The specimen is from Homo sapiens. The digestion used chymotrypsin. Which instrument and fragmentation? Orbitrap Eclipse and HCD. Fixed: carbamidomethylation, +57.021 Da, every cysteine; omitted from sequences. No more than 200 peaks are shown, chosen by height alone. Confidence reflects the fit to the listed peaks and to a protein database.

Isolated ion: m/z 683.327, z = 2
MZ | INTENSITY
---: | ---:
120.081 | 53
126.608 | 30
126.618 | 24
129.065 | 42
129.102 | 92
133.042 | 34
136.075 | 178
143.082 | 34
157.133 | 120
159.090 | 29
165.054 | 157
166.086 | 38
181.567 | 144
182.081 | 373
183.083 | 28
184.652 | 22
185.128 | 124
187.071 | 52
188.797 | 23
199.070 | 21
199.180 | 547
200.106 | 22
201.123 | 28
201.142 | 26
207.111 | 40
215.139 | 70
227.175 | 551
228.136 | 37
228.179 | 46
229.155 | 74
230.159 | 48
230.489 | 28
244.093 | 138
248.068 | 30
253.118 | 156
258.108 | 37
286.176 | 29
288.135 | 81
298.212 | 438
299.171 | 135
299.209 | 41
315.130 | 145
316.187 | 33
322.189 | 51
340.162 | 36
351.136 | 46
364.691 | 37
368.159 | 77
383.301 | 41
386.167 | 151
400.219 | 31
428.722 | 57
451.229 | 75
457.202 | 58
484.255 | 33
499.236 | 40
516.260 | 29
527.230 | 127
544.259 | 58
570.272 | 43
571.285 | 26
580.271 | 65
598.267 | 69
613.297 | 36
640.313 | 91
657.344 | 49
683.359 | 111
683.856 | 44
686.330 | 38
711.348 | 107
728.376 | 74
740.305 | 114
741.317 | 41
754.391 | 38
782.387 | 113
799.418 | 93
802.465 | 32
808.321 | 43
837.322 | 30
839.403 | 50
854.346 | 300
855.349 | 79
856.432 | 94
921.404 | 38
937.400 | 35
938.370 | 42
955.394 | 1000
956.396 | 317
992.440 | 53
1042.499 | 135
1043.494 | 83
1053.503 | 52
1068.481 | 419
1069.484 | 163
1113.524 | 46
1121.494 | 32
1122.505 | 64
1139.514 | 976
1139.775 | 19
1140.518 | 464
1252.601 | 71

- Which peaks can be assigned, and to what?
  [(182.081, "y1 +Y"), (253.118, "y2 +A"), (185.128, "b2 +LA"), (299.171, "b3 +N"), (544.259, "b6 +MGG"), (657.344, "b7 +L"), (728.376, "b8 +A"), (799.418, "b9 +A"), (856.432, "b10 +G"), (1042.499, "b12 +AD"), (527.230, "b6-NH3"), (640.313, "b7-NH3"), (711.348, "b8-NH3"), (782.387, "b9-NH3"), (839.403, "b10-NH3"), (157.133, "a2"), (516.260, "a6"), (228.136, "int GGL"), (244.093, "int GAD"), (258.108, "int ADA"), (315.130, "int AGAD"), (136.075, "imm. Y"), (183.083, "y1 isotope"), (1043.494, "b12 isotope")]

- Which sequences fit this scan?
  LANMGGLAAGADAAY, very strong
Likely interfering peptide: LLAITNCEERF, 2+, precursor 683.35. Ions: y1 166.086, b2 227.175, b3 298.212, y2 322.189, y3 451.229, y4 580.271, y5 740.305, y6 854.346, y7 955.394, y8 1068.481, y9 1139.514, y10 1252.601